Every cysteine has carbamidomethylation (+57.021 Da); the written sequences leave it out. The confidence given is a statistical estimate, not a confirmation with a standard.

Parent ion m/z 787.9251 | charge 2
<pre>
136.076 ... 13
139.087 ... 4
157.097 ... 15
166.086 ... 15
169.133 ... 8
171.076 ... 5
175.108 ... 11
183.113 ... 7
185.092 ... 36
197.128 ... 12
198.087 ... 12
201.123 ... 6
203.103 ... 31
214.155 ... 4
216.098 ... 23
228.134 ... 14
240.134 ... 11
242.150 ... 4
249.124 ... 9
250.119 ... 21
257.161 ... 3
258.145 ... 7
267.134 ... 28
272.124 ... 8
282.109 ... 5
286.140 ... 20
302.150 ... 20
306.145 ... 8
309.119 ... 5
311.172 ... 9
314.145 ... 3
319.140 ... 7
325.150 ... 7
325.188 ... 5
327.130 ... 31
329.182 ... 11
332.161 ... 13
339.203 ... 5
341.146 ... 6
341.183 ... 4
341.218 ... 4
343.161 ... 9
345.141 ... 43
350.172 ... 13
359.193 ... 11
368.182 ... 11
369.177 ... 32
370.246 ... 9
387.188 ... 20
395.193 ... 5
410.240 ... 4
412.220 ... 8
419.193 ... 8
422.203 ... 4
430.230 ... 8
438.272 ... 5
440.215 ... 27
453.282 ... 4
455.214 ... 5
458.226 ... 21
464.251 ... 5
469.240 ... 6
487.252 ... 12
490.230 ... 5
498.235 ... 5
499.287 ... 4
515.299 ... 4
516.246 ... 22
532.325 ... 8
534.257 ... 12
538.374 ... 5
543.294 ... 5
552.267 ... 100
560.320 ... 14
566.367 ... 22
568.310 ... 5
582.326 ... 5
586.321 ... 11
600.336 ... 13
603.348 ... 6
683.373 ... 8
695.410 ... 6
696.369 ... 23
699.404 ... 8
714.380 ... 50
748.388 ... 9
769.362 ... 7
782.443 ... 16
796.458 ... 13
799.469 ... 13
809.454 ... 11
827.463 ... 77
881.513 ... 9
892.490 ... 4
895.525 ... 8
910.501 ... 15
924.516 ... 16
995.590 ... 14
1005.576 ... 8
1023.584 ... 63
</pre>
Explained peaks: 166.09 = y1, 267.13 = y2, 368.18 = y3, 455.21 = y4, 552.27 = y5, 748.39 = y7, 228.13 = b3, 329.18 = b4, 458.23 = b5, 586.32 = b6, 714.38 = b7, 827.46 = b8, 924.52 = b9, 1023.58 = b10, 249.12 = y2-H2O, 350.17 = y3-H2O, 534.26 = y5-H2O, 311.17 = b4-H2O, 440.22 = b5-H2O, 568.31 = b6-H2O, 696.37 = b7-H2O, 809.45 = b8-H2O, 1005.58 = b10-H2O, 430.23 = a5, 799.47 = a8, 995.59 = a10, 157.10 = internal-PS-CO, 169.13 = internal-PV-CO, 175.11 = internal-TT-CO, 183.11 = internal-VT-H2O, 185.09 = internal-PS, 197.13 = internal-PV, 201.12 = internal-VT, 203.10 = internal-TT, 214.16 = internal-QL-CO, 240.13 = internal-EK-H2O, 242.15 = internal-QL, 257.16 = internal-KQ, 258.15 = internal-EK, 286.14 = internal-PST, 339.20 = internal-QLP, 341.18 = internal-TEK-H2O, 359.19 = internal-TEK, 370.25 = internal-KQL, 387.19 = internal-PSTT, 438.27 = internal-QLPV, 487.25 = internal-TEKQ, 499.29 = internal-EKQL
Top hit: GAVTEKQLPVPSTTF
Assignment confidence: 0.99
Mods: none; Theoretical neutral mass: 1573.8352 Da; Error: +0.3 ppm; Share of listed intensity explained: 61%; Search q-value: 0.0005; Measured neutral mass: 1573.836 Da

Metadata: The sample derives from Caenorhabditis elegans. Conditions of this sample: strain: syp-4::ha(ie29); gfp::cosa-1(meIs8); genotype: HA-tagged SYP-4, GFP-tagged COSA-1; material: meiotic nuclei from germline; time: young adult (48 hours after L1); medium: peptone-enriched nematode growth medium with E. coli OP50; treatment: bait: anti-HA antibody (SYP-4::HA); extract: anti-HA immunoprecipitation, in-gel digestion. Digestion protease: chymotrypsin.